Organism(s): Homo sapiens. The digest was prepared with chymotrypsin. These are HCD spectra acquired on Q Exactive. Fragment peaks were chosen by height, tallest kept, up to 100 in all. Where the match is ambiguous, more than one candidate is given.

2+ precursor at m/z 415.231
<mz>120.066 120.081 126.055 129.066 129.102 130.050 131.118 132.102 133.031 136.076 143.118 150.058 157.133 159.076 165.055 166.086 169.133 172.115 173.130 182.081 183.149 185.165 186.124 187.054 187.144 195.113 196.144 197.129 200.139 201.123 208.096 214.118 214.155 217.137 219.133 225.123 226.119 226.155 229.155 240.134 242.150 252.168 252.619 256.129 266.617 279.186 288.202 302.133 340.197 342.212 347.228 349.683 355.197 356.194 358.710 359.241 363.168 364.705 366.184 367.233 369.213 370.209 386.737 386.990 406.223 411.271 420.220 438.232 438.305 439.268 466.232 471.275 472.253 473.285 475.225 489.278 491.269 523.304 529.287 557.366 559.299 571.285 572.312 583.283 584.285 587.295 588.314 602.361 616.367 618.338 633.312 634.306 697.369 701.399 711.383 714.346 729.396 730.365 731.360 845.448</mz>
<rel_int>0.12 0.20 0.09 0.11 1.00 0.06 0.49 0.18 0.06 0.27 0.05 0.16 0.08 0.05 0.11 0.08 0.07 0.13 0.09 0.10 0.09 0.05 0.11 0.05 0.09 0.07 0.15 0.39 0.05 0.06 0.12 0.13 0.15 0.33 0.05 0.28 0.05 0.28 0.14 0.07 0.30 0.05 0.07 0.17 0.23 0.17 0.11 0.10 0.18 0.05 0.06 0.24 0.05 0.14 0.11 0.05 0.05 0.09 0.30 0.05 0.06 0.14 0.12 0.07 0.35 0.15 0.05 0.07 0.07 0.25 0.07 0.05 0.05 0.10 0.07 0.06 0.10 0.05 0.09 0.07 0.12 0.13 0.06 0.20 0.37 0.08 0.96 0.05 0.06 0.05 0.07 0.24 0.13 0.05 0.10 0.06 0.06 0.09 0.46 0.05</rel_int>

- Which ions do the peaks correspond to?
  132.102 [y1+], 288.202 [y2+], 359.241 [y3+], 473.285 [y4+], 588.314 [y5+], 701.399 [y6+], 242.150 [b2+], 349.683 [b6++], 342.212 [y3-NH3+], 571.285 [y5-NH3+], 225.123 [b2-NH3+], 214.155 [a2+], 406.223 [precursor-H2O++]

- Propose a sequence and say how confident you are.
  QIDNARL 99%

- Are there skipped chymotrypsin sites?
  It has none.

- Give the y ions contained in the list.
  y1, y2, y3, y4, y5 and y6.

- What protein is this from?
  Keratin, type I cytoskeletal 25 (KRT25, Q7Z3Z0), residues 157 to 163; number of other genes with the same peptide: 8.